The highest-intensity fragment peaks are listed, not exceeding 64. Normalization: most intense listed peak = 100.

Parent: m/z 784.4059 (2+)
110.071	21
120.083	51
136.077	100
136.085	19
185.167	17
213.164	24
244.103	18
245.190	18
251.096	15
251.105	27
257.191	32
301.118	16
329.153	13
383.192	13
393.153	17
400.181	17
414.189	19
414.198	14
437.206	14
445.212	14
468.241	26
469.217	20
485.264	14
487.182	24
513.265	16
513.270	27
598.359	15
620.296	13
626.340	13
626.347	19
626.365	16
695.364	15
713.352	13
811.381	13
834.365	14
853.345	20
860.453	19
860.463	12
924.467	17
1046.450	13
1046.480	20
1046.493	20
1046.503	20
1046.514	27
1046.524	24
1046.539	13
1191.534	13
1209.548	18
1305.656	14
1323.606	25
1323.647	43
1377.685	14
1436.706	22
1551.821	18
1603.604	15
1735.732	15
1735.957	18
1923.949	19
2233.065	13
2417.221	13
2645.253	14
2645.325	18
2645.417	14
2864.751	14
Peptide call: IVGDQISFADYNLL
ID confidence: very high, 99%
Alternative assignments: -
PTMs: none | Formula: C72H110N16O23 | Bonds covered: 8 of 13 | From protein: Glutathione S-transferase P (GSTP1, P09211) | Location: 144-157 | Organism: Homo sapiens | Measured neutral mass: 1566.797 Da | Order taken from the database: I1-V2, G3-Q5, S7-F8, A9-D10
Labelled peaks:
Imm-Y	136.08
Imm-F	120.08
b10+	1046.51
b12+	1323.61
b2+	213.16
b13+	1436.71
b6+	626.35
b8+	860.45
y2+	245.19
b11+	1209.55
internal-VGDQ	400.18
a2+	185.17
y8-H2O+	924.47
internal-GDQ	301.12
b5+	513.27
a6+	598.36
b7-H2O+	695.36
a5+	485.26
internal-GDQI	414.20
y5-NH3+	620.30
b11-H2O+	1191.53

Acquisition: Derived from Homo sapiens. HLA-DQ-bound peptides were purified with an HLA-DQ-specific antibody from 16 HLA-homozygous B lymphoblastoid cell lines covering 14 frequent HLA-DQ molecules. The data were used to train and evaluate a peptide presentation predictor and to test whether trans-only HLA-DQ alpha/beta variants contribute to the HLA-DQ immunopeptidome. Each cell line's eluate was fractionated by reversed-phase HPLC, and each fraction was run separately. Recorded for this sample: run type: fraction series; strain: IHW09004; material: HLA-homozygous B lymphoblastoid cells; medium: RPMI with 15% fetal bovine serum and sodium pyruvate; extract: HLA-DQ-bound peptides (SPVL3 antibody affinity eluate); fraction: RP-HPLC fraction 26. Was there a digestion step? No, the peptides were measured without protease treatment. Instrument of acquisition: TripleTOF 5600.